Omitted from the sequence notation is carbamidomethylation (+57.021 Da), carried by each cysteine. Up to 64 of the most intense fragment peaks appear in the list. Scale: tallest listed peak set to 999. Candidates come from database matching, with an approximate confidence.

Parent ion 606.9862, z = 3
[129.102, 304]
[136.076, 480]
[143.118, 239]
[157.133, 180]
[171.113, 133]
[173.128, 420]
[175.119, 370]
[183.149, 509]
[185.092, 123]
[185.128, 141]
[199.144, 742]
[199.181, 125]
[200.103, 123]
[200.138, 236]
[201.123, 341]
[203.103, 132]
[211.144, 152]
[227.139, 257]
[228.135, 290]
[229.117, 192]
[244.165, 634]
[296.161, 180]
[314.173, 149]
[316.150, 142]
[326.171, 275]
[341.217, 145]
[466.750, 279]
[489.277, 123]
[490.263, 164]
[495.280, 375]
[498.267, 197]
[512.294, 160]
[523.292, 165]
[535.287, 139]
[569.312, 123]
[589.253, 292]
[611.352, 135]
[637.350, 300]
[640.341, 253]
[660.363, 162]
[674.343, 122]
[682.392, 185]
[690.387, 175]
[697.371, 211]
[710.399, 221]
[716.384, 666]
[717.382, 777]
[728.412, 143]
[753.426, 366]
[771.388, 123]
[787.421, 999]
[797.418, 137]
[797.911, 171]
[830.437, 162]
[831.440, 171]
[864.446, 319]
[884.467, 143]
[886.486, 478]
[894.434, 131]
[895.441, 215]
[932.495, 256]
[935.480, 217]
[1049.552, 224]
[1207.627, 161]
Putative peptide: IGGAQAIAAMAFGTESVPK
Assignment confidence: high
Precursor error: +1.2 ppm; Bond coverage: 11 of 18; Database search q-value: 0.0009; Neutral mass: 1817.937 Da; Stretches of unproven order: I1-G2, A4-A6, T14-V17, P18-K19
Ions assigned: y_1-18 (129.102) | a_2 (143.118) | b_2 (171.113) | a_3 (200.138) | y_2-17 (227.139) | b_3 (228.135) | y_2 (244.165) | int ESV (316.150) | b_6 (498.267) | b_7 (611.352) | y_6 (660.363) | b_8 (682.392) | y_7 (717.382) | b_9 (753.426) | y_8 (864.446) | b_10 (884.467) | y_9 (935.480)

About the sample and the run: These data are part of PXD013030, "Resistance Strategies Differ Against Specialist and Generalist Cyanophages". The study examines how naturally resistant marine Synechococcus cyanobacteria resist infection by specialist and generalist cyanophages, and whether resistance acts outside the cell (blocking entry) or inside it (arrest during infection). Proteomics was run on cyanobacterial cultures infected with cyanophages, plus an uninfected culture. Protease used: trypsin. Instrument = Q Exactive; fragmentation = HCD.